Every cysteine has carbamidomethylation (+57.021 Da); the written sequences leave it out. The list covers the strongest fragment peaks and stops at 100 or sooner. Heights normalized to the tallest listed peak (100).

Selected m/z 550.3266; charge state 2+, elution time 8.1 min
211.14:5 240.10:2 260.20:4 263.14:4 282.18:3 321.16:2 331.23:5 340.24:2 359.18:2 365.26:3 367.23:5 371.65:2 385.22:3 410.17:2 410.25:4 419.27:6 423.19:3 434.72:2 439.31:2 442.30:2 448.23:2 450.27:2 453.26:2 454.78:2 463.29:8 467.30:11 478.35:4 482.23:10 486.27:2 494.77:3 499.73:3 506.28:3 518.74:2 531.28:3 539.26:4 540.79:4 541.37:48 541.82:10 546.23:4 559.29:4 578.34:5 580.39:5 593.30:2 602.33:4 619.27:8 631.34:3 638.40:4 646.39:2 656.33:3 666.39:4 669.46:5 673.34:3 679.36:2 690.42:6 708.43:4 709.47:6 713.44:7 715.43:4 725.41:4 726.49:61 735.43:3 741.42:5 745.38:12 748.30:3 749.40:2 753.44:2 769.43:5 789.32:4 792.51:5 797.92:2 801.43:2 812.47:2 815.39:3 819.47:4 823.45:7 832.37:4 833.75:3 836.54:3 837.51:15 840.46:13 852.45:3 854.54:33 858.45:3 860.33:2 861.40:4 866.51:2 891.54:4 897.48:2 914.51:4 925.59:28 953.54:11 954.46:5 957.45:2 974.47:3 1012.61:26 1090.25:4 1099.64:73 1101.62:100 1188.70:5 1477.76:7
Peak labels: y2 = 260.20 | y3 = 331.23 | y5 = 541.37 | y6 = 669.46 | y7 = 726.49 | y8 = 854.54 | y9 = 925.59 | y9^2 = 463.29 | y10 = 1012.61 | b6 = 559.29 | b7 = 656.33 | b8 = 769.43 | b8^2 = 385.22 | b9 = 840.46 | b10 = 953.54 | y8-NH3 = 837.51 | y8-NH3^2 = 419.27 | y9-NH3^2 = 454.78 | a8 = 741.42 | a9 = 812.47 | precursor-NH3^2 = 541.82 | PLA internal = 282.18
Top candidate: SSAQGKPLALK
Match probability: 99%
Alternatives: none found
Modifications: none
Chemical formula: C48H86N14O15
Mass error: -1.0 ppm
Backbone bonds with an ion: 10 of 10
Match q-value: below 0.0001
Species: Mus musculus

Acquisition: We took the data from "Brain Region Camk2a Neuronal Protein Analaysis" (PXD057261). Sample origin: Mus musculus. Experimental condition: extract: BONCAT-labelled protein enrichment (DBCO beads). Proteolysis was carried out with trypsin. What were the spectra measured on? timsTOF Pro.